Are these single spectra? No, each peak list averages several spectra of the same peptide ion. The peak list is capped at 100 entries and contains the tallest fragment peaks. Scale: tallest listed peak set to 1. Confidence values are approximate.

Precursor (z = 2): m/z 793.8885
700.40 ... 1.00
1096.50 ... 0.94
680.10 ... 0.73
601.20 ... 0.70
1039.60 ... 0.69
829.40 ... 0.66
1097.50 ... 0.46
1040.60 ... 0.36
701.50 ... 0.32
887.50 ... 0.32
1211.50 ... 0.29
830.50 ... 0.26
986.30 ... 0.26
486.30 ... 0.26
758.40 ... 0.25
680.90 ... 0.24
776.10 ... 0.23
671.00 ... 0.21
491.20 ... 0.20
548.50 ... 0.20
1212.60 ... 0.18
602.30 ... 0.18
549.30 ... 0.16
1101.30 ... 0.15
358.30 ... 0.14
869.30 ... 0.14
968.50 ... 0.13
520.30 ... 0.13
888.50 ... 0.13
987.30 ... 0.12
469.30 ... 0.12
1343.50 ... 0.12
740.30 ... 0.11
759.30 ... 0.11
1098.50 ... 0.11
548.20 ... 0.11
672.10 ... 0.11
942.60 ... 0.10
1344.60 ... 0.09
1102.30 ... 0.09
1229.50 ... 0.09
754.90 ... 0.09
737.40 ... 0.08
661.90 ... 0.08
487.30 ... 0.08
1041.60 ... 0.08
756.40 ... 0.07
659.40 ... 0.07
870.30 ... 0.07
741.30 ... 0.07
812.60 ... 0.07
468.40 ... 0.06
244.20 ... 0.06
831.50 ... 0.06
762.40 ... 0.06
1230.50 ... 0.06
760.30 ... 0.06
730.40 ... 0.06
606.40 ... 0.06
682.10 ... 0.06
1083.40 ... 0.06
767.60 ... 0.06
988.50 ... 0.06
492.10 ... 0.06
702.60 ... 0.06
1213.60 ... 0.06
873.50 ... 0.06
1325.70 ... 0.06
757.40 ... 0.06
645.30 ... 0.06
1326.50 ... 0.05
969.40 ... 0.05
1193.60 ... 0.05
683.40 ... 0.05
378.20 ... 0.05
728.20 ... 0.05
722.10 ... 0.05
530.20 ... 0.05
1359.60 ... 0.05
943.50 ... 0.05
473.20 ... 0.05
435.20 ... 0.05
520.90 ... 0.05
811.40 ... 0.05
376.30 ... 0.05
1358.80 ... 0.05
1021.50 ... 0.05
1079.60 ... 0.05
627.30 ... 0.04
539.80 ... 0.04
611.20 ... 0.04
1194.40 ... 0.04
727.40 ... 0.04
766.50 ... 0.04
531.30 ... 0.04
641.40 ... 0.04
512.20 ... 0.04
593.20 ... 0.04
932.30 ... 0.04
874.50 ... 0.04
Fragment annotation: y6 (700.40) | y10 (1096.50) | y12²⁺ (680.10) | y5 (601.20) | y9 (1039.60) | y7 (829.40) | y10+i (1097.50) | y9+i (1040.60) | y6+i (701.50) | b8 (887.50) | y11 or b11-H2O (1211.50) | y7+i (830.50) | b9 (986.30) | y4 (486.30) | b7 (758.40) | y12-H2O²⁺ (671.00) | b4 (491.20) | y5+i (602.30) | b10 (1101.30) | y3 (358.30) | b8-H2O (869.30) | b9-H2O (968.50) | a5 or y9²⁺ (520.30) | b8+i (888.50) | b9+i (987.30) | y4-NH3 (469.30) | b12 (1343.50) | b7-H2O (740.30) | b7+i (759.30) | b5 (548.20) | y8 (942.60) | b12+i (1344.60) | b10+i (1102.30) | b11 (1229.50) | y13²⁺ (737.40) | y4+i (487.30) | b8-H2O+i (870.30) | b7-H2O+i (741.30) | y2 (244.20) | b11+i (1230.50) | a7 (730.40) | b10-H2O (1083.40) | b4+i (492.10) | b12-H2O (1325.70) | b6 (645.30) | b9-H2O+i (969.40) | y11-H2O (1193.60) | y6-NH3 (683.40) | b5-H2O (530.20) | y8+i (943.50) | b4-H2O (473.20) | y7-H2O (811.40) | b3 (376.30) | y12 (1358.80) | y9-H2O (1021.50) | y10-NH3 (1079.60) | b6-H2O (627.30) | y11-H2O+i (1194.40)
Possible peptides:
1. IDFDGPLEVDQNPK (firm, 99%)
Chemical formula: C70H107N17O25 | Calculated monoisotopic mass: 1585.7624 Da | Explained intensity: 78% | Bonds covered: 12 of 13 | Protein: UPF0283 membrane protein YcjF (ycjF, P0A8R7) | Protein positions: 9-22 | Species: Escherichia coli | Residues the ladder does not order: P13-K14

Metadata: In terms of species, the sample is from Escherichia coli. The fragments were produced by CID. Expect fragment mass errors of up to 0.5 m/z.